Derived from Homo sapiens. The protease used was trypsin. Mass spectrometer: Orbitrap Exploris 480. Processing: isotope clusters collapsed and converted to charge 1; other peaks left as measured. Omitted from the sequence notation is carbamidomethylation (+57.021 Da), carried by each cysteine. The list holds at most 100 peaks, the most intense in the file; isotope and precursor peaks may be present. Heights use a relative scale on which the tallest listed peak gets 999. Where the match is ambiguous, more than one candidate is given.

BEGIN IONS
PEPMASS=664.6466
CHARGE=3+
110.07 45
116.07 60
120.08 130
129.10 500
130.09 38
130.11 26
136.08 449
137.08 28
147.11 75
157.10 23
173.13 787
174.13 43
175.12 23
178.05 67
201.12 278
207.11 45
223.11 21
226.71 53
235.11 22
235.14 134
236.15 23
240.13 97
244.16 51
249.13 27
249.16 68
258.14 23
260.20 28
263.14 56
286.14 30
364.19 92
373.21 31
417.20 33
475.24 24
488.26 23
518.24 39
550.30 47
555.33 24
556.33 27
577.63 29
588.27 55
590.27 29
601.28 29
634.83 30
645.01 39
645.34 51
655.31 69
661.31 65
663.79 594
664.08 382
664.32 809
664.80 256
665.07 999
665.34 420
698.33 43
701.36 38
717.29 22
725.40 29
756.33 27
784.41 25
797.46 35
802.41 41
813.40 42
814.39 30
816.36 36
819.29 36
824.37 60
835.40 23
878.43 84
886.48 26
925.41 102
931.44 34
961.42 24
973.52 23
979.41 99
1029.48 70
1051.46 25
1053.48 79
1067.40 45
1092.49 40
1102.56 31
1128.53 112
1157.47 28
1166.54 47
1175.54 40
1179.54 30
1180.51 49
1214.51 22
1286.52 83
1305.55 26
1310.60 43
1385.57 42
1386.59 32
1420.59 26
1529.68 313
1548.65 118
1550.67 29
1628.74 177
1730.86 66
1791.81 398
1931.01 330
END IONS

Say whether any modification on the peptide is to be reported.
The answer is no.

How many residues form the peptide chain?
Number of residues: 17.

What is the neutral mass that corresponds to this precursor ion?
A neutral mass of 1990.918 Da follows from (m/z − 1.00728) × 3.

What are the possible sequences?
SLYVAEYHSEPVEDEKP
Probability correct: 0.99

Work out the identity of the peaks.
173.13 a(2); 136.08 immonium Y; 1791.81 y(15); 1529.68 y(13); 201.12 b(2); 1628.74 y(14); 235.14 int. YV-CO; 925.41 y(8)-NH3; 240.13 int. EK-H2O; 364.19 b(3); 1029.48 y(9); 116.07 y(1); 263.14 int. YV; 645.34 b(6)-H2O; 244.16 y(2); 1166.54 y(10); 110.07 immonium H; 174.13 a(2) isotope; 698.33 y(6)-H2O; 813.40 y(7); 373.21 y(3); 1179.54 b(10); 590.27 b(10)++; 137.08 immonium Y isotope; 756.33 y(13)-H2O++; 236.15 int. YV-CO isotope; 258.14 int. EK

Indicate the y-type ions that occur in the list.
y1, y2, y3, y7, y9, y10, y13, y14 and y15.

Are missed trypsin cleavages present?
It has none.

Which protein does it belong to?
Probable ATP-dependent RNA helicase DDX6 (DDX6, P26196), residues 467 to 483.